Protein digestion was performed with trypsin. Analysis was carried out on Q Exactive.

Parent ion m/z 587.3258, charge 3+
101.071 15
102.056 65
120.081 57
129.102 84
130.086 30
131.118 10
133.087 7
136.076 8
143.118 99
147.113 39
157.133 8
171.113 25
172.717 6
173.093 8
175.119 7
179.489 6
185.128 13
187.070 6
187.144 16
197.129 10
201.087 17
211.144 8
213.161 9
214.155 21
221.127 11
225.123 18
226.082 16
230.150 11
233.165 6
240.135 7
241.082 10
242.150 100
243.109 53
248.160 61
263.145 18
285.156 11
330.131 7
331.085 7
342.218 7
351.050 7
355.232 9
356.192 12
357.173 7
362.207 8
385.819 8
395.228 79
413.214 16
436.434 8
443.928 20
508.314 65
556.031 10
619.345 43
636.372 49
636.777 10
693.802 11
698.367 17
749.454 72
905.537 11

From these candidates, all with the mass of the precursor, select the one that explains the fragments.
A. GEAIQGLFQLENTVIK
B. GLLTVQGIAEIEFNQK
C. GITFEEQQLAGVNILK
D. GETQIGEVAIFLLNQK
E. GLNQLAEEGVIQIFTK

Candidate E. Count the b and y ions that match: 2 for A, 2 for B, 3 for C, 2 for D and 10 for E.

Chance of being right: 99%
Fragment matches: 101.071: imm. Q; 102.056: imm. E; 120.081: imm. F; 129.102: y1-H2O; 130.086: y1-NH3; 143.118: a2; 147.113: y1; 157.133: internal-LA-CO; 171.113: b2; 173.093: internal-AE-CO; 185.128: internal-LA; 187.070: internal-EG; 201.087: internal-AE; 213.161: internal-VI; 214.155: internal-QL-CO; 230.150: y2-H2O; 242.150: internal-QL; 243.109: internal-NQ; 248.160: y2; 285.156: b3; 330.131: internal-AEE; 355.232: internal-IQI; 356.192: internal-LNQ; 362.207: internal-IFT; 395.228: y3; 413.214: b4; 508.314: y4; 619.345: y5-NH3; 636.372: y5; 749.454: y6; 905.537: y8